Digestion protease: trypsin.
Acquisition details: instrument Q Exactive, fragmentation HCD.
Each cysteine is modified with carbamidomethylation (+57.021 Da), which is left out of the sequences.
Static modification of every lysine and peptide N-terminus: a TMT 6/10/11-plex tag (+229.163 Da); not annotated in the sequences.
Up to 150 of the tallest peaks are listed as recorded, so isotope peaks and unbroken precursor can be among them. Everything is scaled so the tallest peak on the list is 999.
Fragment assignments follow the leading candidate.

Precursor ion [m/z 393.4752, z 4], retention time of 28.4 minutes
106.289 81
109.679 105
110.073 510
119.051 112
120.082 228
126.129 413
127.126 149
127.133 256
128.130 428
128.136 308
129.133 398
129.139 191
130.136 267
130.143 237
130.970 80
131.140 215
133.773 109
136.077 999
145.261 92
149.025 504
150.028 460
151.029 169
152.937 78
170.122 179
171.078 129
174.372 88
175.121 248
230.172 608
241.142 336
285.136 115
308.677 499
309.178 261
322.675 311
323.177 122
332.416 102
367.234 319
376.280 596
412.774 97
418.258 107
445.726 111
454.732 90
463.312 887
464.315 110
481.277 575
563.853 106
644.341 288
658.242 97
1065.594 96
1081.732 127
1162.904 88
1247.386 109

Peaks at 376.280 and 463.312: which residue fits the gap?
A difference of 87.032 is observed; it matches serine (S), residue mass 87.032.

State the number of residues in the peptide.
9 amino acid residues.

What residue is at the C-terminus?
Lysine (K).

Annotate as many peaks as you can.
y1 +K at 376.280, y2 +S at 463.312, b1 +H at 367.234, b2 +N at 481.277, b2 2+ at 241.142, b3 +Y at 644.341, b3 2+ at 322.675, b5 2+ +YT at 454.732, b5-H2O 2+ at 445.726, H immonium at 110.073, Y immonium at 136.077, intact tag at 230.172, reporter at 126.129, reporter at 127.126, reporter at 127.133, reporter at 128.130, reporter at 128.136, reporter at 129.133, reporter at 129.139, reporter at 130.136, reporter at 130.143, reporter at 131.140, b3 2+ M+1 at 323.177, y2 M+1 at 464.315

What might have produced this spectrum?
HNYYTSISK
P(correct): 99%

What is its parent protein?
Phosphoglycerate mutase 2 (Pgam2, O70250, Mus musculus), residues 130 to 138.

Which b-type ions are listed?
b1, b2, b3 and b5.

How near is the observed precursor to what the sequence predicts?
Taking 393.4712 as the calculated m/z, the error equals +10.2 ppm.

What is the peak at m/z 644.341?
What appears at m/z 644.341 is b3, namely the first 3 residues (HNY), charge 1+.